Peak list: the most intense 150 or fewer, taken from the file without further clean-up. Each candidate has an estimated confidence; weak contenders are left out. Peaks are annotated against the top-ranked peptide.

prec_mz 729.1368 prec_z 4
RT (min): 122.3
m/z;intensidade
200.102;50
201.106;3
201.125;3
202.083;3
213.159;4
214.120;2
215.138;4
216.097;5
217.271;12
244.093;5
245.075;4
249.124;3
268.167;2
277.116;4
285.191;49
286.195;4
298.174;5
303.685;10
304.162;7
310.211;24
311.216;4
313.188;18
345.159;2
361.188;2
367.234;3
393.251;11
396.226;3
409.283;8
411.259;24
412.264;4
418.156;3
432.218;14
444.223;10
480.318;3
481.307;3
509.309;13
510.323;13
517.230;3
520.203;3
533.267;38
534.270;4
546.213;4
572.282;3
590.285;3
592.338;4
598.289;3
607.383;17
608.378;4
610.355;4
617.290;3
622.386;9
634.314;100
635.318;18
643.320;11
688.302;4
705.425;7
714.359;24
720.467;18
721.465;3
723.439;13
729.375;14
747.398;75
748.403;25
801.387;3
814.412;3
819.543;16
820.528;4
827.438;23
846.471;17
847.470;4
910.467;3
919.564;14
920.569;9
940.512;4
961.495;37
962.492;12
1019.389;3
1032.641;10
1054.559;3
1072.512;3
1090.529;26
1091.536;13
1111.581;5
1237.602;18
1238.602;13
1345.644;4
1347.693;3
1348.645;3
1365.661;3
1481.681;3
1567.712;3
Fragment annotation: y(2) = 304.16, y(3) = 432.22, y(4) = 533.27, y(5) = 634.31, y(6) = 747.40, y(7) = 846.47, y(8) = 961.50, y(9) = 1090.53, y(10) = 1237.60, y(11) = 1365.66, y(13) = 1567.71, b(3) = 200.10, b(4) = 313.19, b(6) = 509.31, b(7) = 622.39, b(8) = 723.44, b(10) = 919.56, b(11) = 1032.64, y(5)-NH3 = 617.29, y(9)-H2O = 1072.51, y(11)-NH3 = 1348.65, b(8)-H2O = 705.43, a(4) = 285.19, int. VT = 201.13, int. NS = 202.08, int. VI = 213.16, int. IT = 215.14, int. TN = 216.10, int. DQ = 244.09, int. ED = 245.08, int. FE-CO = 249.12, int. GLP = 268.17, int. FE = 277.12, int. TPV = 298.17, int. LPV = 310.21, int. GLPV = 367.23, int. PVIV = 409.28, int. PVIT = 411.26, int. TNSD = 418.16, int. DQFE = 520.20, int. PVITPV = 607.38, b(3) 13C = 201.11, a(4) 13C = 286.20, int. LPV 13C = 311.22, int. PVIT 13C = 412.26, y(4) 13C = 534.27, y(5) 13C = 635.32, y(6) 13C = 748.40, y(7) 13C = 847.47, b(10) 13C = 920.57, y(8) 13C = 962.49, y(9) 13C = 1091.54, y(10) 13C = 1238.60
Peptide call: AAGLPVITPVIVTNSDQFEDVLTTQER, 99%
Mods: none
Formula: C128H209N33O44
Cleavages seen: 18 of 26
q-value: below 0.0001
Likely interfering peptide: VNFTVPTGNFGNILAAYYAR [z=3] - b(2) = 214.12, b(3) = 361.19, y(4) = 572.28, y(5) = 643.32, y(6) = 714.36, y(7) = 827.44, y(9) = 1054.56, y(10) = 1111.58

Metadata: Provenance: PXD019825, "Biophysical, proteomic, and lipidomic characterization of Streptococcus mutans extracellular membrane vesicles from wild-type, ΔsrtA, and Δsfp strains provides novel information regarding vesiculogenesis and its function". The sample originates from Streptococcus mutans serotype C. Protein cleavage by trypsin. Instrument for these spectra: Q Exactive HF.